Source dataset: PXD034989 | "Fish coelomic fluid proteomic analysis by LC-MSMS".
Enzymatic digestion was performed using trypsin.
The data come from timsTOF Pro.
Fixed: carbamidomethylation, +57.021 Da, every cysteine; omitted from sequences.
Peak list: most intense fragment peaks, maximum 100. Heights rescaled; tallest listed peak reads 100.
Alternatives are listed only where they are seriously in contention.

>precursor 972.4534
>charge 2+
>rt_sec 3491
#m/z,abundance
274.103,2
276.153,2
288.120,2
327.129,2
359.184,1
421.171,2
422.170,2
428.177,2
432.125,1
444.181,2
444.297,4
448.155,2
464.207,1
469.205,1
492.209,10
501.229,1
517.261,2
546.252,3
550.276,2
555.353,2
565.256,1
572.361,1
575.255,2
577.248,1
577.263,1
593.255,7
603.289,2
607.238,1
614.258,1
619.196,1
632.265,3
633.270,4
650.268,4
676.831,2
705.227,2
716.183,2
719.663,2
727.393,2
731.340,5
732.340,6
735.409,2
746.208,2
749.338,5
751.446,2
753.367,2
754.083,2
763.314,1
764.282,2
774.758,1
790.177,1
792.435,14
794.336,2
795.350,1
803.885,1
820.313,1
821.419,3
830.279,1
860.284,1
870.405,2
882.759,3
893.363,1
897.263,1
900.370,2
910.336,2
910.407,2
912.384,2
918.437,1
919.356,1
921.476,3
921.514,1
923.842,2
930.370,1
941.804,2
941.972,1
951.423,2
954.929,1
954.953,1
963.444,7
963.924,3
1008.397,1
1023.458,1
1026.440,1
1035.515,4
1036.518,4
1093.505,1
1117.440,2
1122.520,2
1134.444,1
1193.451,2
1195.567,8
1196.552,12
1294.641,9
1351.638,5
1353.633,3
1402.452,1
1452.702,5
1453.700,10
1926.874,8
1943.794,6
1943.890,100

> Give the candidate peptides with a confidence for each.
FGDTATGVCNEGYQLVGR
Probability: 99%

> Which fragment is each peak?
precursor = 1943.89, y7 = 792.44, b5 = 492.21, y11 = 1294.64, y10 = 1195.57, precursor-H2O²⁺ = 963.44, b6 = 593.26, y13 = 1452.70, b8 = 749.34, y12 = 1351.64, b8-H2O = 731.34, b7 = 650.27, y9+i = 1036.52, y9 = 1035.52, y4 = 444.30, b7-H2O = 632.27, y8 = 921.48, precursor-NH3²⁺ = 963.92, y14-H2O²⁺ = 753.37, b6-H2O = 575.26, y6 = 735.41, y16²⁺ = 870.41, int GDT = 274.10, b4 = 421.17, int DTA = 288.12, b11-H2O = 1134.44, y15-H2O²⁺ = 803.89, y5 = 572.36

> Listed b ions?
b4, b5, b6, b7 and b8.

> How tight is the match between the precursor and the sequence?
+4.1 ppm, based on a calculated m/z of 972.4494.